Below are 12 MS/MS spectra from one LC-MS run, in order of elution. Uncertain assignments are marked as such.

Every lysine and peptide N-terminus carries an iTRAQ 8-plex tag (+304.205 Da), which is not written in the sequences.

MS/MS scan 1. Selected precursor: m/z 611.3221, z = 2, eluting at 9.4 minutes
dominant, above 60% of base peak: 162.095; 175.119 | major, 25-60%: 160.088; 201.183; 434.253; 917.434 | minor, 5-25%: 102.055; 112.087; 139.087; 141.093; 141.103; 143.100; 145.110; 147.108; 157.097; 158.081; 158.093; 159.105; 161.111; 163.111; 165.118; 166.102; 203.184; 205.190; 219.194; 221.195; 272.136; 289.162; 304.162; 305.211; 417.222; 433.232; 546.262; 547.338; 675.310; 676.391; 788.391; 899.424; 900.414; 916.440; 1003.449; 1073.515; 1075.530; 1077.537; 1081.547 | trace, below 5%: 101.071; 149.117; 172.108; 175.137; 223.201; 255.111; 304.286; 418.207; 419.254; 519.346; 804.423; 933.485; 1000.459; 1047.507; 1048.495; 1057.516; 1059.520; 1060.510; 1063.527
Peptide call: ELEQ[+0.9840]QNR 0.55 / ELEQQ[+0.9840]NR 0.45
Fragment ions for the first candidate:
  101.071 immonium Q
  102.055 immonium E
  112.087 immonium R-NH3
  158.093 y_1-NH3
  175.119 y_1
  272.136 y_2-NH3
  289.162 y_2
  305.211 tag ion
  417.222 y_3
  434.253 b_1
  519.346 a_2
  546.262 y_4
  547.338 b_2
  675.310 y_5
  676.391 b_3
  788.391 y_6
  916.440 b_5-NH3
  933.485 b_5
  1047.507 b_6

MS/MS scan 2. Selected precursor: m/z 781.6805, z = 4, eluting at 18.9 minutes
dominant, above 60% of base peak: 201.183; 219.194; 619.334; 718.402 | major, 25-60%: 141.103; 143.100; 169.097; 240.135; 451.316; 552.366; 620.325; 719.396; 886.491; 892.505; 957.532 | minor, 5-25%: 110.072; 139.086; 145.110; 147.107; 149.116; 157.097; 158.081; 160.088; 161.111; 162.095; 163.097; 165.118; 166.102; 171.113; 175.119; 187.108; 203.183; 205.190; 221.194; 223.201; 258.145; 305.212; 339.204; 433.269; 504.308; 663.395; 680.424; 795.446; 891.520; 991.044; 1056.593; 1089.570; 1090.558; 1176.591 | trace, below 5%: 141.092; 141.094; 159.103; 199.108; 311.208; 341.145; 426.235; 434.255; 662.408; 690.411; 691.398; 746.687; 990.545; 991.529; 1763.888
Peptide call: QADVPAAVSPTAEKEEPN[+0.9840]QTK 0.85 / QADVPAAVSPTAEKEEPNQTK isolated at M+1 0.10
Fragment ions for the first candidate:
  240.135 int. PAA
  258.145 int. AVS
  305.212 tag ion
  339.204 int. VPAA
  341.145 int. PN[+0.9840]Q
  426.235 int. PAAVS
  433.269 b_1
  451.316 y_1
  504.308 b_2
  552.366 y_2
  619.334 b_3
  662.408 y_3-H2O
  663.395 y_3-NH3
  680.424 y_3
  690.411 a_4
  718.402 b_4
  795.446 y_4
  886.491 b_6
  892.505 y_5
  957.532 b_7
  991.044 y_12 2+
  1056.593 b_8

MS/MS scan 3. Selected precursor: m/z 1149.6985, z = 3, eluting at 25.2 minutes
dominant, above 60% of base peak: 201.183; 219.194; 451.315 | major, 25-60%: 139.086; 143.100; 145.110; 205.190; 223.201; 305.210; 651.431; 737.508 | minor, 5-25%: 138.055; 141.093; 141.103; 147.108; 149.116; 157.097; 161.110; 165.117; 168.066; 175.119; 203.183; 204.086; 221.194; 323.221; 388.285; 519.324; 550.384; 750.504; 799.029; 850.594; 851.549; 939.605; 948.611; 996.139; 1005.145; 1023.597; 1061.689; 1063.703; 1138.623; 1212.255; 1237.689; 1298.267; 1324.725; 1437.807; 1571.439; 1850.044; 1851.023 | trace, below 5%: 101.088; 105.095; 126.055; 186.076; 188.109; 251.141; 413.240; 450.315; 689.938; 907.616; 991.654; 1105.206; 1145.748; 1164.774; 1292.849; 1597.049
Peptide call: KIGGVTKPTTIISVDGDTVTVK isolated at M+1 0.99
Fragment ions:
  305.210 tag ion
  413.240 int. PTTI
  451.315 y_1
  550.384 y_2
  651.431 y_3
  737.508 b_1
  750.504 y_4
  799.029 b_7 2+
  850.594 b_2
  851.549 y_5
  907.616 b_3
  939.605 b_10-H2O 2+
  948.611 b_10 2+
  996.139 b_11-H2O 2+
  1005.145 b_11 2+
  1023.597 y_7
  1061.689 b_12 2+
  1063.703 b_5
  1105.206 b_13 2+
  1138.623 y_8
  1145.748 b_14-H2O 2+
  1212.255 b_15 2+
  1237.689 y_9
  1298.267 b_17 2+
  1324.725 y_10
  1437.807 y_11
  1597.049 b_7
  1850.044 y_15

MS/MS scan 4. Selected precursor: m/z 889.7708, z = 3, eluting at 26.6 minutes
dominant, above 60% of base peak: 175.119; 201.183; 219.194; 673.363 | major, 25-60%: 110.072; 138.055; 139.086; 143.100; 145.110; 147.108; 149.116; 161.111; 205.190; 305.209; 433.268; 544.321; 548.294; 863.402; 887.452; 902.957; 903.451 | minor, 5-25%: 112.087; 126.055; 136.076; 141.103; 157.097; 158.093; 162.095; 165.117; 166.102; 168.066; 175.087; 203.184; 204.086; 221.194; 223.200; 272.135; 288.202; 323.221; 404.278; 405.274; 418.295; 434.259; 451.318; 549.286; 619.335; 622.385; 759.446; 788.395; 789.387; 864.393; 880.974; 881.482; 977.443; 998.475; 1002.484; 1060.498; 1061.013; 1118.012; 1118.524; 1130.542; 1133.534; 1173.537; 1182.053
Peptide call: QDAEN[+0.9840]NLSGFRQDVDEAALNR 0.98
Fragment ions:
  112.087 immonium R-NH3
  158.093 y_1-NH3
  175.119 y_1
  272.135 y_2-NH3
  405.274 a_1
  433.268 b_1
  544.321 y_5
  548.294 b_2
  619.335 b_3
  673.363 y_6
  788.395 y_7
  789.387 y_14 2+
  863.402 b_5
  887.452 y_8
  902.957 y_16 2+
  903.451 y_16 2+ iso1
  977.443 b_6
  1002.484 y_9
  1060.498 y_19 2+
  1118.012 y_20 2+
  1118.524 y_20 2+ iso1
  1130.542 y_10
  1133.534 b_18 2+

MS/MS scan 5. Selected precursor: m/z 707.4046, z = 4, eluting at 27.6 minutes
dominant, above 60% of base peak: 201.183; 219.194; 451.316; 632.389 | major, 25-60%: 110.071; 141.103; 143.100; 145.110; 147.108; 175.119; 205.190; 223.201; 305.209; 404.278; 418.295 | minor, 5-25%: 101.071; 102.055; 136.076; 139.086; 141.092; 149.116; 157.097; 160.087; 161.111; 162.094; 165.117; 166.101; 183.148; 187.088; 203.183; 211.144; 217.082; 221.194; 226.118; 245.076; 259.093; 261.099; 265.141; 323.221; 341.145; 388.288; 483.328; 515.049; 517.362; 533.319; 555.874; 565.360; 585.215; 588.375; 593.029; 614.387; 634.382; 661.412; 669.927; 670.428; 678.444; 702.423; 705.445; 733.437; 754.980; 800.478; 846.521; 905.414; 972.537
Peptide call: VLDPAGDEDTVAIDKLNK isolated at M+1 0.99
Fragment ions:
  102.055 immonium E
  226.118 int. PAG
  305.209 tag ion
  341.145 int. DPAG
  404.278 b_1
  451.316 y_1
  517.362 b_2
  555.874 y_4 2+
  565.360 y_2
  585.215 int. PAGDED
  632.389 b_3
  661.412 y_3-NH3
  669.927 y_6 2+
  670.428 y_6 2+ iso1
  678.444 y_3
  705.445 y_7 2+
  754.980 y_8 2+
  800.478 b_5

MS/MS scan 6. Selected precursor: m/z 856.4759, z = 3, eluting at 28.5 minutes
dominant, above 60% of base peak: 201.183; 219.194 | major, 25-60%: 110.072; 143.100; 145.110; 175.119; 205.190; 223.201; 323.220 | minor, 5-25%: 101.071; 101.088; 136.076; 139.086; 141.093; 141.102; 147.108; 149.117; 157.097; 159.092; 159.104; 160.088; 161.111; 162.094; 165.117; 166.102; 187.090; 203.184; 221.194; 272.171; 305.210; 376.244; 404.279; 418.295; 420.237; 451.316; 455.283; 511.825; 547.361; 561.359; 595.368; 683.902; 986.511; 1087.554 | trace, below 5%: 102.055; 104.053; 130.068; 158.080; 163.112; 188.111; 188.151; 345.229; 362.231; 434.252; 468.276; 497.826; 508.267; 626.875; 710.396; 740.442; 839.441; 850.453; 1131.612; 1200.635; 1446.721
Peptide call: DGKLVMNLTFEDIHAVR isolated at M+1 0.98
Fragment ions:
  102.055 immonium E
  104.053 immonium M
  110.072 immonium H
  175.119 y_1
  305.210 tag ion
  345.229 y_3
  420.237 b_1
  455.283 b_3 2+
  511.825 b_4 2+
  561.359 b_5 2+
  595.368 y_5
  626.875 b_6 2+
  683.902 b_7 2+
  710.396 y_6
  740.442 b_8 2+
  839.441 y_7
  986.511 y_8
  1087.554 y_9
  1200.635 y_10

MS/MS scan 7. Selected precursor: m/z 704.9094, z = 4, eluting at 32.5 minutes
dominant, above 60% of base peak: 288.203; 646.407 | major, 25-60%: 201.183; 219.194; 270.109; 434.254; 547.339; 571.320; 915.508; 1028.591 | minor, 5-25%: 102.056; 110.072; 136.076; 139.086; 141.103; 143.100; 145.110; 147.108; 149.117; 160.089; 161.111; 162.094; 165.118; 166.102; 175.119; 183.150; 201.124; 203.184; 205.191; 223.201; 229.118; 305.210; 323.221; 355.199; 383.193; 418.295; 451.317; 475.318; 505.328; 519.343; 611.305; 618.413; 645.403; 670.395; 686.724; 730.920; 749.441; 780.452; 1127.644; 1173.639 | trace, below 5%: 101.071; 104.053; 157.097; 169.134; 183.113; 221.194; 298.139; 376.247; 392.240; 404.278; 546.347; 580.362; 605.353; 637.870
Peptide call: EIVPGDIVEVSVGDKVPADIR isolated at M+1 0.99
Fragment ions:
  102.056 immonium E
  157.097 int. VG
  175.119 y_1
  201.124 int. DI-CO
  229.118 int. DI
  270.109 int. PGD
  288.203 y_2
  305.210 tag ion
  383.193 int. PGDI
  434.254 b_1
  519.343 a_2
  547.339 b_2
  571.320 y_5
  605.353 int. GDK
  611.305 int. PGDIVE
  618.413 a_3
  637.870 y_9 2+
  646.407 b_3
  670.395 y_6
  730.920 y_11 2+
  780.452 y_12 2+
  915.508 b_6
  1028.591 b_7

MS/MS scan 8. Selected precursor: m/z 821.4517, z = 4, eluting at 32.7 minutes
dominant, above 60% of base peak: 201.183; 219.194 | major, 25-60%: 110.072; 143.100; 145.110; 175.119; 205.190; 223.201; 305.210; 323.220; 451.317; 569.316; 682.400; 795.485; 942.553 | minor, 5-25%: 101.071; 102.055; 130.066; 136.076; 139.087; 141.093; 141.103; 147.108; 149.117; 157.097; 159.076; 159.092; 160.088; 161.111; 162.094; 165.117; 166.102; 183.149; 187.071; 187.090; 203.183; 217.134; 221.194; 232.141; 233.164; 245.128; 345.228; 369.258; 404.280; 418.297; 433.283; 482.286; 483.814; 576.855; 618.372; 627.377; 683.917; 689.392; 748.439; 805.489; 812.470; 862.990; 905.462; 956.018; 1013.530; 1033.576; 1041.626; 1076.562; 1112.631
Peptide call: KQTWTLEQTGEDGSAVFLLSHLGR isolated at M+1 0.99
Fragment ions:
  101.071 immonium Q
  102.055 immonium E
  110.072 immonium H
  159.092 immonium W
  175.119 y_1
  232.141 y_2
  305.210 tag ion
  345.228 y_3
  369.258 b_1 2+
  433.283 b_2 2+
  482.286 y_4
  483.814 b_3 2+
  569.316 y_5
  576.855 b_4 2+
  618.372 b_5-H2O 2+
  627.377 b_5 2+
  682.400 y_6
  683.917 b_6 2+
  748.439 b_7 2+
  795.485 y_7
  812.470 b_8 2+
  862.990 b_9 2+
  942.553 y_8
  956.018 b_11 2+
  1013.530 b_12 2+
  1041.626 y_9
  1076.562 b_14-H2O 2+

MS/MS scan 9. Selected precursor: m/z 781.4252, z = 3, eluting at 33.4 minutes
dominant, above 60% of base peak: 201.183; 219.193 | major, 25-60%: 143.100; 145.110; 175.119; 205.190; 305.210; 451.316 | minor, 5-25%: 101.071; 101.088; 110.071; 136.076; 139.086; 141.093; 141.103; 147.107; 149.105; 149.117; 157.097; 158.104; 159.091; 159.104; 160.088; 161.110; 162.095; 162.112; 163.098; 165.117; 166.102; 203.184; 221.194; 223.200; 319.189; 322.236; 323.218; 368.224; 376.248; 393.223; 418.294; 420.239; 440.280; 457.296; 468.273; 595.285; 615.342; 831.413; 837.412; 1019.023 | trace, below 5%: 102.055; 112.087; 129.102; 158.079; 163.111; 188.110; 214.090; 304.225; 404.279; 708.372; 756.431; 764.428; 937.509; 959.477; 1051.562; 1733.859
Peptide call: YFTDAGLKELSDFAR isolated at M+1 0.99
Fragment ions:
  102.055 immonium E
  112.087 immonium R-NH3
  136.076 immonium Y
  175.119 y_1
  305.210 tag ion
  393.223 y_3
  440.280 a_1
  468.273 b_1
  595.285 y_5
  615.342 b_2
  708.372 y_6
  831.413 b_4
  837.412 y_7
  937.509 y_14 2+
  959.477 b_6

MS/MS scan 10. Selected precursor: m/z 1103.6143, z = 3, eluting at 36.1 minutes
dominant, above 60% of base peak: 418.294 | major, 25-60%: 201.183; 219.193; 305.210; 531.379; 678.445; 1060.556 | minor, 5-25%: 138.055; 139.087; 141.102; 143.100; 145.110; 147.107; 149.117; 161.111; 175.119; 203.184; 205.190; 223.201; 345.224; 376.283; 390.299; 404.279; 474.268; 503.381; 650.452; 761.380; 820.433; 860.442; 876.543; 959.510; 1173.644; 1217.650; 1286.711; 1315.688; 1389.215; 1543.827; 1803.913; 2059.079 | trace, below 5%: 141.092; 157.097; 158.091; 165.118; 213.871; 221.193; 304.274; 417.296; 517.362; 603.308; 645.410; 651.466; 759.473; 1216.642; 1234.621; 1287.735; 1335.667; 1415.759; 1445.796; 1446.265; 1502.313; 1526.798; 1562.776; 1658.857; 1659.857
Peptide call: IIFPTPEDKDQELITVVGTEEAVR isolated at M+1 0.99
Fragment ions:
  157.097 int. VG
  158.091 y_1-NH3
  175.119 y_1
  305.210 tag ion
  345.224 y_3
  390.299 a_1
  418.294 b_1
  474.268 y_4
  503.381 a_2
  531.379 b_2
  603.308 y_5
  650.452 a_3
  678.445 b_3
  761.380 y_7
  860.442 y_8
  876.543 b_5
  959.510 y_9
  1060.556 y_10
  1173.644 y_11
  1216.642 y_19 2+
  1217.650 b_8
  1286.711 y_12
  1315.688 y_21 2+
  1389.215 y_22 2+
  1415.759 y_13
  1526.798 y_14-NH3
  1543.827 y_14
  1658.857 y_15
  1659.857 y_15 iso1

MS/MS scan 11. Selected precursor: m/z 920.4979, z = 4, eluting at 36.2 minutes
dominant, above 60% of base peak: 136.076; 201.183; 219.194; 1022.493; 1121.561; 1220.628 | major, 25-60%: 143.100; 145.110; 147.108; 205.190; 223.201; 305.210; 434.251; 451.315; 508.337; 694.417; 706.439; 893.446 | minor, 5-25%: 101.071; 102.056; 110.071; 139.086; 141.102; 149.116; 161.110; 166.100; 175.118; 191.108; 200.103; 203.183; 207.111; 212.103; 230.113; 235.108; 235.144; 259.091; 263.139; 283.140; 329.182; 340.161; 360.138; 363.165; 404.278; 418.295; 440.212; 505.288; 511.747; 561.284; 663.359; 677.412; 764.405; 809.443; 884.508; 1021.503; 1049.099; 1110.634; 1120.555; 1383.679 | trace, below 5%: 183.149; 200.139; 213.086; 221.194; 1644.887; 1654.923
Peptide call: EAGTTEEVVYAQTQVIAENVKDWGK isolated at M+1 0.70 / EAGTTEEVVYAQTQ[+0.9840]VIAENVKDWGK 0.20 / EAGTTEEVVYAQ[+0.9840]TQVIAENVKDWGK 0.05
Fragment ions for the first candidate:
  101.071 immonium Q
  102.056 immonium E
  136.076 immonium Y
  200.103 int. AQ
  207.111 int. YA-CO
  212.103 int. QT-H2O
  230.113 int. QT
  235.108 int. YA
  235.144 int. VY-CO
  259.091 int. EE
  263.139 int. VY
  305.210 tag ion
  329.182 int. TQV
  360.138 int. TEE
  363.165 int. YAQ
  434.251 b_1
  451.315 y_1
  505.288 b_2
  508.337 y_2
  663.359 b_4
  694.417 y_3
  764.405 b_5
  809.443 y_4
  884.508 y_10 2+
  893.446 b_6
  1022.493 b_7
  1121.561 b_8
  1220.628 b_9
  1383.679 b_10
  1654.923 y_9

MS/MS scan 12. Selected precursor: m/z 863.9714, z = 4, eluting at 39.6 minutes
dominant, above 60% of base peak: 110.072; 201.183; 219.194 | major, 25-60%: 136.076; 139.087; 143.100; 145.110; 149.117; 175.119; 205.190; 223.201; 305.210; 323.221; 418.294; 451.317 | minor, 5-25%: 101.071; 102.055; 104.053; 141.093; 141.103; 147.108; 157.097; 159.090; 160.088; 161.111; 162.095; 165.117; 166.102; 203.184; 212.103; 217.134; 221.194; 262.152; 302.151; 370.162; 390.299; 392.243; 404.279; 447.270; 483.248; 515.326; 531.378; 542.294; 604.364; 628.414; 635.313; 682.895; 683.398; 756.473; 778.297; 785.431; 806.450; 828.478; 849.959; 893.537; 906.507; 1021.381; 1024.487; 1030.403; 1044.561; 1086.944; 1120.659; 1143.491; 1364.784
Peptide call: SWSETELKELFEPFGAVHQINILR isolated at M+1 0.99
Fragment ions:
  101.071 immonium Q
  102.055 immonium E
  110.072 immonium H
  159.090 immonium W
  175.119 y_1
  302.151 int. PFG
  392.243 b_1
  447.270 y_7 2+
  515.326 y_4
  628.414 y_5
  682.895 y_12 2+
  683.398 y_12 2+ iso1
  756.473 y_6
  785.431 b_8 2+
  849.959 b_9 2+
  893.537 y_7
  906.507 b_10 2+
  1024.487 b_6
  1044.561 b_12 2+
  1120.659 y_10
  1364.784 y_12

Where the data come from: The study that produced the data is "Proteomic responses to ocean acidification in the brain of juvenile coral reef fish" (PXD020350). Sample source (organism): Acanthochromis polyacanthus. Recorded for this sample: material: whole brain; time: juvenile, 5 weeks old; extract: protein, tryptic peptides, SCX fractionated; mixed channels: control and elevated CO2 (short-term, long-term, inter-generational) for sensitive and tolerant parental phenotypes. Protease: trypsin. Instrument used: Q Exactive HF.